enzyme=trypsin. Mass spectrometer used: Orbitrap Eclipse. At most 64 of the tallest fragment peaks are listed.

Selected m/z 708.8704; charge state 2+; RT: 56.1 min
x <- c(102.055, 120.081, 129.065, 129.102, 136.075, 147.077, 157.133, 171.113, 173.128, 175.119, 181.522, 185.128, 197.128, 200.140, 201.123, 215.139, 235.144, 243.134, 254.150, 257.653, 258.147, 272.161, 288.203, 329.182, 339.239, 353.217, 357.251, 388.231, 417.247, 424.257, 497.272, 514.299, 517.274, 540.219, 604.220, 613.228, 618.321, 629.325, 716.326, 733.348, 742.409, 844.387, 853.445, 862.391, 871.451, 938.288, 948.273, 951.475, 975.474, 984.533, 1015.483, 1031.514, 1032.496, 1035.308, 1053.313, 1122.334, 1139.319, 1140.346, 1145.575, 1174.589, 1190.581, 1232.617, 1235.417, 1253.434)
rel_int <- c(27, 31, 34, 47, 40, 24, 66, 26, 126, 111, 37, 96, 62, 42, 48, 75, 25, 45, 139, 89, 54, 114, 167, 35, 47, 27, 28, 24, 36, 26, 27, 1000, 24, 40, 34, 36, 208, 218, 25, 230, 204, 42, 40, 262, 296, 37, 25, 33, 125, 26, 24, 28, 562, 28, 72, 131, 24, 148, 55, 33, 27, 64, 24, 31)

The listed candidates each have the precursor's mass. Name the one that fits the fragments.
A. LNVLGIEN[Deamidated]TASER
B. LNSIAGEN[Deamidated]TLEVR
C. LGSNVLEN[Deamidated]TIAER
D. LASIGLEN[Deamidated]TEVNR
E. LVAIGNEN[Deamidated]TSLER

Choice D (LASIGLEN[Deamidated]TEVNR).

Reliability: almost certain
Fragment annotation: 1032.496 -> y9, 862.391 -> y7, 733.348 -> y6, 618.321 -> y5, 254.150 -> b3-H2O, 975.474 -> y8, 272.161 -> b3, 175.119 -> y1, 185.128 -> b2, 157.133 -> a2, 1232.617 -> y11, 1145.575 -> y10, 258.147 -> int SIG, 844.387 -> y7-H2O, 329.182 -> int ASIG, 102.055 -> immonium E, 424.257 -> b5-H2O, 716.326 -> y6-NH3, 517.274 -> y4, 388.231 -> y3